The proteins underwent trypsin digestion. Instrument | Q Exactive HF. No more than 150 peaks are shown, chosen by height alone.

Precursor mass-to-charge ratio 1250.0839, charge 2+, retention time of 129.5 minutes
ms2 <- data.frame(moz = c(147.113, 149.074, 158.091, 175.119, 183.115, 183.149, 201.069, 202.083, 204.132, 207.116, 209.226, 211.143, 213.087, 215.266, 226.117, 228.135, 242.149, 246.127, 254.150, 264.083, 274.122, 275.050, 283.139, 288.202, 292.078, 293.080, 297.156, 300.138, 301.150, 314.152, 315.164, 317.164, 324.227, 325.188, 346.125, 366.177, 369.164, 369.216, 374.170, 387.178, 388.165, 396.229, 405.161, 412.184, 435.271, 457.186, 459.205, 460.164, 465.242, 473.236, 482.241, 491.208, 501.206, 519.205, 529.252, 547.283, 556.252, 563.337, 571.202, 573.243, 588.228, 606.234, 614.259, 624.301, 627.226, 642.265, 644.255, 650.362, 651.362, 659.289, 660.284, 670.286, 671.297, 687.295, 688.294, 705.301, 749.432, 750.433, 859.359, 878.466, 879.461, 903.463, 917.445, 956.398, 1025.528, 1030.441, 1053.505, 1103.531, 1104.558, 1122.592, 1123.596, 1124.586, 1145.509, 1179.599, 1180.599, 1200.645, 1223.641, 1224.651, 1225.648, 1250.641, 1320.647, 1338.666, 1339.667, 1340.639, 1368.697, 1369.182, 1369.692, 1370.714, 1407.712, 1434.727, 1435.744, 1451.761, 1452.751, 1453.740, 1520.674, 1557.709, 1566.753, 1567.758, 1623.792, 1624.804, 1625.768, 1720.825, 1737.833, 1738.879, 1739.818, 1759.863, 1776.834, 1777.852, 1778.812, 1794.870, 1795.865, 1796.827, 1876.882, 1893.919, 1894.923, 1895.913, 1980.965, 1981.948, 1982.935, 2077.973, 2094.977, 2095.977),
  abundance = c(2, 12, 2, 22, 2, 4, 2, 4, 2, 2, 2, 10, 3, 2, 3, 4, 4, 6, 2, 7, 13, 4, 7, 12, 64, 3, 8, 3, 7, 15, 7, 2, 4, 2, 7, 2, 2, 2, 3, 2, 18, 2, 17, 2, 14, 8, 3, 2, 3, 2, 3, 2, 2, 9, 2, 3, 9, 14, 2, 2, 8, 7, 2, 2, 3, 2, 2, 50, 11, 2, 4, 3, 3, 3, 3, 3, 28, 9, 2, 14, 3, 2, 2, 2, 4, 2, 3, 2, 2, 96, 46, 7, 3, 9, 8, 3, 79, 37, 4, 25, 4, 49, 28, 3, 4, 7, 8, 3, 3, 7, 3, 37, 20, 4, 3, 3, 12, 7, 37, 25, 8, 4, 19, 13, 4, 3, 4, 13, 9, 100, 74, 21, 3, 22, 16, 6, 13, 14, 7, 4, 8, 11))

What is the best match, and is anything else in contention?
* MC[Carbamidomethyl]INSVGNGDIDTPFEVSQFLR 99%

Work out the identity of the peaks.
158.091 → y1-NH3+
175.119 → y1+
202.083 → internal NS
228.135 → internal IN
246.127 → internal C[Carbamidomethyl]I-CO
264.083 → a2+
274.122 → internal C[Carbamidomethyl]I
283.139 → internal NSV-H2O
288.202 → y2+
292.078 → b2+
293.080 → b2+ 13C
297.156 → internal INS-H2O
301.150 → internal NSV
315.164 → internal INS
374.170 → internal PFE
388.165 → internal C[Carbamidomethyl]IN
405.161 → b3+
435.271 → y3+
473.236 → internal PFEV
491.208 → a4+
519.205 → b4+
563.337 → y4+
588.228 → b5-H2O+
606.234 → b5+
650.362 → y5+
651.362 → y5+ 13C
687.295 → b6-H2O+
688.294 → b6-H2O+ 13C
705.301 → b6+
749.432 → y6+
750.433 → y6+ 13C
859.359 → b8-NH3+
878.466 → y7+
879.461 → y7+ 13C
1025.528 → y8+
1104.558 → y20++
1122.592 → y9+
1123.596 → y9+ 13C
1223.641 → y10+
1224.651 → y10+ 13C
1225.648 → y10+ 13C2
1320.647 → y11-H2O+
1338.666 → y11+
1339.667 → y11+ 13C
1434.727 → y12-NH3+
1451.761 → y12+
1566.753 → y13+
1567.758 → y13+ 13C
1623.792 → y14+
1624.804 → y14+ 13C
1720.825 → y15-NH3+
1737.833 → y15+
1776.834 → y16-H2O+
1777.852 → y16-NH3+
1794.870 → y16+
1795.865 → y16+ 13C
1876.882 → y17-NH3+
1893.919 → y17+
1894.923 → y17+ 13C
1895.913 → y17+ 13C2
1980.965 → y18+
2077.973 → y19-NH3+
2094.977 → y19+
2095.977 → y19+ 13C

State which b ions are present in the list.
b2, b3, b4, b5 and b6.

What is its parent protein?
Translin-associated protein X (TSNAX, Q99598), residues 201 to 222.

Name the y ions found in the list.
y1, y2, y3, y4, y5, y6, y7, y8, y9, y10, y11, y12, y13, y14, y15, y16, y17, y18, y19 and y20.

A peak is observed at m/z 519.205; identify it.
m/z: 519.205 | Ion: b4+ | Description: the first 4 residues (MCIN), charge 1+